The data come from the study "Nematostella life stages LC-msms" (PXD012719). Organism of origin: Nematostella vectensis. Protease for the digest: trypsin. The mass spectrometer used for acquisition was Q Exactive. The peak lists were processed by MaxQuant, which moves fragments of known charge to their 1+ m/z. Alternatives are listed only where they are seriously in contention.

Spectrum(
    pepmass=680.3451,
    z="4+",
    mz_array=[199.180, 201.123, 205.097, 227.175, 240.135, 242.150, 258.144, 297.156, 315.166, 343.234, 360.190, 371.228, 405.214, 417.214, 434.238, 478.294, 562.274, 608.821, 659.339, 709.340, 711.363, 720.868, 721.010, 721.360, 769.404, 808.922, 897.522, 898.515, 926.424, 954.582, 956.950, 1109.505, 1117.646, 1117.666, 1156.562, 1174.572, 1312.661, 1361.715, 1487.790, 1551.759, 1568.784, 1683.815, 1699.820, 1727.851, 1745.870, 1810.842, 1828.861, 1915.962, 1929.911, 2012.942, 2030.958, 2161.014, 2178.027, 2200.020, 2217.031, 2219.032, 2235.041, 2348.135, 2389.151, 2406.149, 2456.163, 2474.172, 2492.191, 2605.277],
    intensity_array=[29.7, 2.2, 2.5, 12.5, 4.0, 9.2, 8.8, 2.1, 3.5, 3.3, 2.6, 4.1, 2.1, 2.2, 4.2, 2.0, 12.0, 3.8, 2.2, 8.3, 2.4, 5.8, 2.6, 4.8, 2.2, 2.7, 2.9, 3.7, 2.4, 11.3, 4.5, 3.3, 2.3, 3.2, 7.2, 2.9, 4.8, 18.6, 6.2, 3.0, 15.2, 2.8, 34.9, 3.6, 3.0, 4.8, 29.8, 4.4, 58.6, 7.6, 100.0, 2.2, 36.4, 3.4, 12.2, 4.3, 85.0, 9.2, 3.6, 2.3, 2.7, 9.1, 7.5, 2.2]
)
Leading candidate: ILSGLGFTTEMQQRPVNHFSGGWR [0.99]
Modifications: none; Molecular formula: C121H184N36O34S; Monoisotopic mass: 2717.3496 Da; Bond coverage: 15 of 23; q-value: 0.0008; Neutral mass: 2717.351 Da; Residues the ladder does not order: S3-G4, P15-H18, S20-R24
Explained peaks: 199.18 (a2), 201.12 (int LS), 205.10 (int GF), 227.18 (b2), 240.14 (int LSG-H2O), 258.14 (int LSG), 315.17 (int SGLG), 343.23 (a4), 371.23 (b4), 562.27 (y5), 709.34 (y6), 720.87 (y12^2), 956.95 (y16-NH3^2), 1109.51 (y19-NH3^2), 1156.56 (y10), 1174.57 (y20^2), 1312.66 (y11), 1551.76 (y13-NH3), 1568.78 (y13), 1699.82 (y14), 1810.84 (y15-H2O), 1828.86 (y15), 1929.91 (y16), 2012.94 (y17-H2O), 2030.96 (y17), 2161.01 (y18-NH3), 2178.03 (y18), 2217.03 (y19-H2O), 2235.04 (y19), 2348.14 (y20), 2474.17 (y22-H2O), 2492.19 (y22), 2605.28 (y23)